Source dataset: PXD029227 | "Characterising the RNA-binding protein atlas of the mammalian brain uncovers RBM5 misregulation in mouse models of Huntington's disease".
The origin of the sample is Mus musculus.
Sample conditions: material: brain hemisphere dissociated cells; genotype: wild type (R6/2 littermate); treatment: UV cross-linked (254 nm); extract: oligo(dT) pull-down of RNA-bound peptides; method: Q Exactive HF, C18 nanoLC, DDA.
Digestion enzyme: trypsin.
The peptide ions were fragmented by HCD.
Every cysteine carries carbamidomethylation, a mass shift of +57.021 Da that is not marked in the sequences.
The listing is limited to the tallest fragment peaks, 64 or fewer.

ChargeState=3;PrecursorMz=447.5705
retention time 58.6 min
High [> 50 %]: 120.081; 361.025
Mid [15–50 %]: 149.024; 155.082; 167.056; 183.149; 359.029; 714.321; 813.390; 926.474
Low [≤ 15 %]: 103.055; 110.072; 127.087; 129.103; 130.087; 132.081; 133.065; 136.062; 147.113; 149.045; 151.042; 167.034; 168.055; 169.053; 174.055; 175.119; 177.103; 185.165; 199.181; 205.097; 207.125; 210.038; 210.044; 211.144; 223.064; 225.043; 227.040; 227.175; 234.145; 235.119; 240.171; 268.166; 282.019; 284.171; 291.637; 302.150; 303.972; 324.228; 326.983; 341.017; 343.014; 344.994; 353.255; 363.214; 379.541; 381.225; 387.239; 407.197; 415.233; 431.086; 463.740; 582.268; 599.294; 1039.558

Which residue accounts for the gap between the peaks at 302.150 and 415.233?
Observed 113.083, residue mass 113.084, matched to leucine or isoleucine (L/I).

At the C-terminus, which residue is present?
Lysine, K.

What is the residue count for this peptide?
Residues: 11.

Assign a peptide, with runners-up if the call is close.
FGPLIVDW(diox)PHK (90%)

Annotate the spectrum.
y1 at 147.113, y2 at 284.171, y3 at 381.225, y4 at 599.294, y5 at 714.321, y6 at 813.390, y6++ at 407.197, y7 at 926.474, y7++ at 463.740, y8 at 1039.558, y9+++ at 379.541, b2 at 205.097, b3 at 302.150, b4 at 415.233, y1-H2O at 129.103, y1-NH3 at 130.087, y3-H2O at 363.214, y4-NH3 at 582.268, y4-NH3++ at 291.637, a2 at 177.103, a4 at 387.239, GPL internal at 268.166, PLI internal at 324.228, immonium H at 110.072, immonium F at 120.081